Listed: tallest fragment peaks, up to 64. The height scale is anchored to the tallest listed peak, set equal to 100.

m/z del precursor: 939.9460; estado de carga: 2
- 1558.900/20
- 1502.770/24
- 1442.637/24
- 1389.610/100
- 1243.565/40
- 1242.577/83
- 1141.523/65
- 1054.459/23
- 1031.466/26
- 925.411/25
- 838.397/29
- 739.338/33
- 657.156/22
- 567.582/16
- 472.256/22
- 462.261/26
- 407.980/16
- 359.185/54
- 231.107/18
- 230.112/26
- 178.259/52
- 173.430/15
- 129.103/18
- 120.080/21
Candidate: AGTFLFTSESVGEGHPDK
Conf.: high
Molecular formula: C83H123N21O29 | Matched intensity: 57% | Cleavages seen: 8 of 17 | Measured neutral mass: 1877.877 Da
Ions assigned: 1389.610 y(13)+, 1242.577 y(12)+, 1141.523 y(11)+, 359.185 y(3)+, 739.338 y(7)+, 838.397 y(8)+, 230.112 b(3)+, 1054.459 y(10)+, 472.256 b(5)-H2O+, 120.080 immonium F

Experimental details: Recorded for this sample: organism: Saccharomyces cerevisiae. Proteins were proteolysed with trypsin. Spectra were acquired by HCD fragmentation.